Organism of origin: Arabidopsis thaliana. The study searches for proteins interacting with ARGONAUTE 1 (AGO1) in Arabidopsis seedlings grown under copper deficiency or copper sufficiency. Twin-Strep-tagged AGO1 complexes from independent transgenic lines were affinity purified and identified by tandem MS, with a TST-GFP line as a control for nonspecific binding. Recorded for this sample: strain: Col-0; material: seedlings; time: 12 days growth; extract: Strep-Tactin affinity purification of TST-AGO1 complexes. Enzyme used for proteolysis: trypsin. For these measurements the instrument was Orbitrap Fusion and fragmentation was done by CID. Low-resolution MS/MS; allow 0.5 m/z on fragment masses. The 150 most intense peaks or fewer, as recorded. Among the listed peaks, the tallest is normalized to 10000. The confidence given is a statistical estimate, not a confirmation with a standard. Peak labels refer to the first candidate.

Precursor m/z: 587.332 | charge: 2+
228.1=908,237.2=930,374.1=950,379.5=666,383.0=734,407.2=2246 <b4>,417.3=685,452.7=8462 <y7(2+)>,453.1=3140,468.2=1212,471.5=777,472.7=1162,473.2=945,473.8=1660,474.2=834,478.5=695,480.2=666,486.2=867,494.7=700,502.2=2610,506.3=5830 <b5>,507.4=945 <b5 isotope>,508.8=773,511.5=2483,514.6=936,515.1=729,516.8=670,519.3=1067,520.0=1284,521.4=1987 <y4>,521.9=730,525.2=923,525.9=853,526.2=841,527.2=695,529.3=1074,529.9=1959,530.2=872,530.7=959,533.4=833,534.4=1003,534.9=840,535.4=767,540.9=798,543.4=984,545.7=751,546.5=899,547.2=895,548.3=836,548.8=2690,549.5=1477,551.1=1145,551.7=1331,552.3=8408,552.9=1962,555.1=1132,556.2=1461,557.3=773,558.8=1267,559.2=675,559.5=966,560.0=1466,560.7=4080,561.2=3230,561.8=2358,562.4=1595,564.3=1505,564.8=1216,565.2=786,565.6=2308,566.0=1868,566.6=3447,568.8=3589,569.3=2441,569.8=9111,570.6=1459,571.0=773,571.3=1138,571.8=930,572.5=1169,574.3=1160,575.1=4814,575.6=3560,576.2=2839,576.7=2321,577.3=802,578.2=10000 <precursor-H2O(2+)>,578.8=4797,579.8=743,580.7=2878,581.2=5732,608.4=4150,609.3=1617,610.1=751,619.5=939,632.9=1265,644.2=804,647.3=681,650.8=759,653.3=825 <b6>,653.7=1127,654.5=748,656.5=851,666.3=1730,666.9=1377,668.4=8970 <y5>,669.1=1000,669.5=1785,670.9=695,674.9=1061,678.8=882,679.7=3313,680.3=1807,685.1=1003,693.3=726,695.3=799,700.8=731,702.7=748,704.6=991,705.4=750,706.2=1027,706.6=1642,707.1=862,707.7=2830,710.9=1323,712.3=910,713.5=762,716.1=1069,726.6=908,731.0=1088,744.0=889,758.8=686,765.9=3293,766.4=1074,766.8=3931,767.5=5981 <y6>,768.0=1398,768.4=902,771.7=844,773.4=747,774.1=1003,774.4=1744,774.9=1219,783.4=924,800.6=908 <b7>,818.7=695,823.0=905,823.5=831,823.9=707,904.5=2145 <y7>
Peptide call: GLVHVFFAQR 0.99
Modifications: none | Elemental formula: C56H84N16O12 | Matched intensity: 19% | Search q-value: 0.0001 | Observed mass: 1172.649 Da